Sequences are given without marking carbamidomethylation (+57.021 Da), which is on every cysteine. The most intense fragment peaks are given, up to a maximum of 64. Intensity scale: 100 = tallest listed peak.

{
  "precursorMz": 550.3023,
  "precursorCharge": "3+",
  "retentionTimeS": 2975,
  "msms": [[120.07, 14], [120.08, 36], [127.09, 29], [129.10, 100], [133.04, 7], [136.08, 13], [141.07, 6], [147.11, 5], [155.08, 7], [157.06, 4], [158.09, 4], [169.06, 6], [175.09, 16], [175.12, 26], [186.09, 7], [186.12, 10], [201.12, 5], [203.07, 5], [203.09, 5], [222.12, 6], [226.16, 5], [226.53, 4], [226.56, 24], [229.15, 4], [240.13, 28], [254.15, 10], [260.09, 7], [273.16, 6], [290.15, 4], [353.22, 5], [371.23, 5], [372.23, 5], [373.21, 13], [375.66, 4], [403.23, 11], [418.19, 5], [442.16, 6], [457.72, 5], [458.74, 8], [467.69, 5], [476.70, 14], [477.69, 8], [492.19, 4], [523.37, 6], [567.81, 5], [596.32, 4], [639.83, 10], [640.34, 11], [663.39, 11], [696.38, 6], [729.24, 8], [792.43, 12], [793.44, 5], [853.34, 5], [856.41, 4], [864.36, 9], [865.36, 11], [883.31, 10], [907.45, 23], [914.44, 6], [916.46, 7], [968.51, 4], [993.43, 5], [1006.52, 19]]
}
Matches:
  EKISGKVDEIFIDR | almost certain, 99%
Calculated monoisotopic mass: 1647.8832 Da
Error: +1.1 ppm
Explained intensity: 35%
Backbone bonds with an ion: 11 of 13
Neutral mass: 1647.885 Da
Residues the ladder does not order: E1-K2, I10-F11
Labelled peaks: 175.12 is y1 | 290.15 is y2 | 403.23 is y3 | 663.39 is y5 | 792.43 is y6 | 907.45 is y7 | 1006.52 is y8 | 567.81 is y9++ | 596.32 is y10++ | 639.83 is y11++ | 696.38 is y12++ | 371.23 is b3 | 158.09 is y1-NH3 | 240.13 is b2-H2O | 353.22 is b3-H2O | 968.51 is b9-H2O | 273.16 is internal-SGK | 372.23 is internal-SGKV | 120.08 is immonium F | 640.34 is y11++ isotope

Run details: Source species: Fervidobacterium pennivorans DSM 9078. The sample: strain: DSM 9078; genome: CP003260. The proteins were cleaved with trypsin. The mass spectrometer was Orbitrap Exploris 480.